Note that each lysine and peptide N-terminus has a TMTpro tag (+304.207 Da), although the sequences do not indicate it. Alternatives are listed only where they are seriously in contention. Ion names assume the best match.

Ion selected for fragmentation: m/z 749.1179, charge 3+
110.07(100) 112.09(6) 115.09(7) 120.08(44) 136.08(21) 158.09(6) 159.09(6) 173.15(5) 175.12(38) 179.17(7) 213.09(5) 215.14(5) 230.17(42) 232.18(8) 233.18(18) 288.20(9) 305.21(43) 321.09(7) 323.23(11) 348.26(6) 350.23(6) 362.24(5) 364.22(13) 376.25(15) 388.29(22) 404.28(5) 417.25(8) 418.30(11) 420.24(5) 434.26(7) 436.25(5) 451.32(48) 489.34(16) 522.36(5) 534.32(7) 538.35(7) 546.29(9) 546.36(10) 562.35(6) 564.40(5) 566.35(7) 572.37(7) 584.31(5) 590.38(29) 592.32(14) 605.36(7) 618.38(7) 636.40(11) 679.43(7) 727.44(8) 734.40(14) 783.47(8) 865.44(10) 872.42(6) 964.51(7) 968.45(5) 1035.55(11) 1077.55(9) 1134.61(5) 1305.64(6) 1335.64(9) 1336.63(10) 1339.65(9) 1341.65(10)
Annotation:
451.32 → y1 +K
566.35 → y2 +D
679.43 → y3 +L
362.24 → b1 +G
534.32 → b3 +TA
605.36 → b4 +A
734.40 → b5 +E
865.44 → b6 +M
964.51 → b7 +V
1035.55 → b8 +A
1134.61 → b9 +V
305.21 → tag ion
Top hit: GTAAEMVAVKLDK
Confidence: near certain
Alternatives: nothing close
Modified residues: only the fixed ones | Calculated mass: 2244.3333 Da | Mass error: -0.6 ppm

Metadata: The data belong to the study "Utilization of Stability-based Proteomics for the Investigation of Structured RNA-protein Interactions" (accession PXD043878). In terms of species, the sample is from Homo sapiens. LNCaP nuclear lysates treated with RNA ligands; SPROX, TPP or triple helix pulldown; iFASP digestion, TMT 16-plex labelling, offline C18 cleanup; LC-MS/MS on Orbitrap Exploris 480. Conditions of this sample: strain: LNCaP; material: nuclear lysate. The protein sample was treated with trypsin for digestion. MS instrument: Orbitrap Exploris 480 | fragmentation: HCD.